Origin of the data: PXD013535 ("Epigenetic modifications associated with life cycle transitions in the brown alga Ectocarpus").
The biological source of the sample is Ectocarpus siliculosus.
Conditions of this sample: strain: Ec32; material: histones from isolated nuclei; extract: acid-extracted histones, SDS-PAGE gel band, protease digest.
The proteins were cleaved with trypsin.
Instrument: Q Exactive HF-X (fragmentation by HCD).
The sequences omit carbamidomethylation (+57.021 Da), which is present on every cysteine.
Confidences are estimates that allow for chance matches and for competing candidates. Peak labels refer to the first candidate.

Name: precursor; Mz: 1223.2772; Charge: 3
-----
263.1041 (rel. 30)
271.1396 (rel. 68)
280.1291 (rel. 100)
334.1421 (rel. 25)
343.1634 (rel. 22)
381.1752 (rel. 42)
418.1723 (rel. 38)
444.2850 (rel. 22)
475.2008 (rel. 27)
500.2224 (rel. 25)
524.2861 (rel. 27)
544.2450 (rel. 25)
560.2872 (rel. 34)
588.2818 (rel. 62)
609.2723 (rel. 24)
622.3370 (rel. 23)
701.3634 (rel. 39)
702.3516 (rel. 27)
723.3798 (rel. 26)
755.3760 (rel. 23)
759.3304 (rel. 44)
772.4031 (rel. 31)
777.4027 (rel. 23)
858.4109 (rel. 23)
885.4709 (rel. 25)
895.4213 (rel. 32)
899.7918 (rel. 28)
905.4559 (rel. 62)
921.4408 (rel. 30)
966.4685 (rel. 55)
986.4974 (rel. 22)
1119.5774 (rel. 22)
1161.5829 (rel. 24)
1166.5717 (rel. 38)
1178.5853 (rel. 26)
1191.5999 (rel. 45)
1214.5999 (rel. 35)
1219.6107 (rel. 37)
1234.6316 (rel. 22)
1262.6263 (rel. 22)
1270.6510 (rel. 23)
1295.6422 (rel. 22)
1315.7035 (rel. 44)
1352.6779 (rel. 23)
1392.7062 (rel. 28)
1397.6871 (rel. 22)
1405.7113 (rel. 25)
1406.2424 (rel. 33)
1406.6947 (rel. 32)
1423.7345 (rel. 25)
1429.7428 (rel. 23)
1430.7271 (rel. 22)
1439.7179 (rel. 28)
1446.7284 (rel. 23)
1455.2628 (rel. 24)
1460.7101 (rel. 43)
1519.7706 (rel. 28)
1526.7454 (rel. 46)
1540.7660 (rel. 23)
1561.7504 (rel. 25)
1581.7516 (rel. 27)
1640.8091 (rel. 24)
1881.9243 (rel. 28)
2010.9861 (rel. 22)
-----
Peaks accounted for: y2 +FN (280.1291) | y3 +T (381.1752) | y4 +Y (544.2450) | y7 +GAS (759.3304) | y8 +V (858.4109) | y27²⁺ (1540.7660) | b3 +AAQ (271.1396) | b4 +M[Oxidation] (418.1723) | b5 +G (475.2008) | b6 +I (588.2818) | b7 +L (701.3634) | b8 +A (772.4031) | b9 +L (885.4709) | b13 (1397.6871) | b14 +E (1526.7454) | b22²⁺ (1234.6316) | b25²⁺ +NDL (1405.7113) | b26²⁺ +V (1455.2628) | y2-NH3 (263.1041) | y12-H2O (1295.6422) | y18-H2O (2010.9861) | y21-H2O²⁺ (1191.5999) | y25-H2O²⁺ (1439.7179) | b6-CH4SO (524.2861) | b8-NH3 (755.3760) | b20-H2O²⁺ (1119.5774) | b26-NH3²⁺ (1446.7284) | a6 (560.2872) | int(IND) (343.1634)
Peptide call: AAQM[Oxidation]GILALM[Oxidation]VHEELNNKPYVINDLVGASYTFN
Match probability: 0.90
Modified residues: oxidation on M4 and oxidation on M10
Chemical formula: C163H255N41O51S2
Theoretical neutral mass: 3666.8062 Da
Precursor mass error: +1.0 ppm
Intensity explained: 49%
Protein's organism: Ectocarpus siliculosus
Neutral mass: 3666.810 Da
Order not shown by the fragments: A1-Q3, M10-E13, L15-I22, N23-L25, G27-S29, F32-N33